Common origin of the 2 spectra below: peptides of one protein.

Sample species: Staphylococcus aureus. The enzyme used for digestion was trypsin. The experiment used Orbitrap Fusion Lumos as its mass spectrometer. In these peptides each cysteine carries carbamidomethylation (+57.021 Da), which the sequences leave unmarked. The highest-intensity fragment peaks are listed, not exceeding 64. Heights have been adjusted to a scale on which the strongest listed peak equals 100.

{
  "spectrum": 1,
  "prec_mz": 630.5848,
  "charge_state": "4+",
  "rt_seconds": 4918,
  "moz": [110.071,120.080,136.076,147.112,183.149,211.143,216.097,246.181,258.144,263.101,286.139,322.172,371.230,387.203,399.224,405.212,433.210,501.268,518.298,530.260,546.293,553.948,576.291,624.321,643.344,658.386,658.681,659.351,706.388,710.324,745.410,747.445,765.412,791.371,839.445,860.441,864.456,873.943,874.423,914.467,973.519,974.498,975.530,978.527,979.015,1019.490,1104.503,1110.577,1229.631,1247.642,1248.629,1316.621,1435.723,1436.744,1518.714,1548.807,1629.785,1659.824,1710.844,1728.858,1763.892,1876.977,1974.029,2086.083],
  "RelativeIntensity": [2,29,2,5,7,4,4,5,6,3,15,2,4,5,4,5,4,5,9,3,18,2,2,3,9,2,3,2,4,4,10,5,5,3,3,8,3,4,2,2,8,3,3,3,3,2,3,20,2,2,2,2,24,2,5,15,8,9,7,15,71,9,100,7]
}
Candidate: FN[Deamidated]GIIPISQLSTHHIDSPSEVVK (prob. 98%)
What each peak is: 1974.03 y18, 1763.89 y16, 120.08 imm F, 1435.72 y13, 1110.58 y10, 546.29 b5, 1548.81 y14, 286.14 internal-N[Deamidated]GI, 745.41 y7, 1659.82 y15-NH3, 1876.98 y17, 643.34 b6, 518.30 a5, 973.52 y9, 860.44 y8, 183.15 internal-IP-CO, 405.21 a4, 147.11 y1, 246.18 y2, 433.21 b4, 211.14 internal-IP, 399.22 internal-N[Deamidated]GII, 216.10 internal-SQ, 873.94 y16-NH3++, 624.32 y11++, 979.02 y18-NH3++, 978.53 y18-H2O++, 263.10 b2, 658.68 y18+++, 658.39 y6, 1229.63 y11-H2O, 1247.64 y11, 110.07 imm H

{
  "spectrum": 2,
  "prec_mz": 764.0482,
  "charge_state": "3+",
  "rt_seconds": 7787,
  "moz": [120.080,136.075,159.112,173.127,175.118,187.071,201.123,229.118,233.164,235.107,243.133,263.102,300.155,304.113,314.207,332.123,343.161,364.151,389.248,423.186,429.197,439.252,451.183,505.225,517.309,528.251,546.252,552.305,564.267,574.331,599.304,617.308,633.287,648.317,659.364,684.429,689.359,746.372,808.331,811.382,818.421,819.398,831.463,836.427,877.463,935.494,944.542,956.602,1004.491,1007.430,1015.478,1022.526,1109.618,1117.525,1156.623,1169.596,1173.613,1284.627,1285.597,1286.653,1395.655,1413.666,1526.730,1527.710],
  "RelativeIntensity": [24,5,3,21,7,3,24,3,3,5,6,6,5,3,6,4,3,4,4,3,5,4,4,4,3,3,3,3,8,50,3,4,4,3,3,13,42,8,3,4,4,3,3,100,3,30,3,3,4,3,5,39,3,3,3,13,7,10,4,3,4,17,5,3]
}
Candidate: SLISTDFIEDFSVFDGQTIR (prob. 99%)
What each peak is: 836.43 y7, 574.33 y5, 689.36 y6, 1022.53 y9, 935.49 y8, 120.08 imm F, 201.12 b2, 173.13 a2, 1413.67 y12, 1169.60 y10, 1284.63 y11, 746.37 b7-H2O, 175.12 y1, 263.10 internal-DF, 243.13 internal-IE, 314.21 b3, 235.11 internal-FS, 1526.73 y13, 389.25 y3, 1395.66 y12-H2O, 364.15 internal-TDF, 451.18 internal-STDF, 818.42 y7-H2O, 617.31 b6, 505.23 internal-DFIE, 304.11 internal-STD, 877.46 b8, 599.30 b6-H2O, 517.31 y4, 819.40 y7-NH3

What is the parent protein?
Small ribosomal subunit protein bS1 (rpsA, Q99U14).

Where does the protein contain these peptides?
FNGIIPISQLSTHHIDSPSEVVK (40-62), SLISTDFIEDFSVFDGQTIR (136-155).

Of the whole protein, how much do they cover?
covered=43; length=391 residues; coverage=11%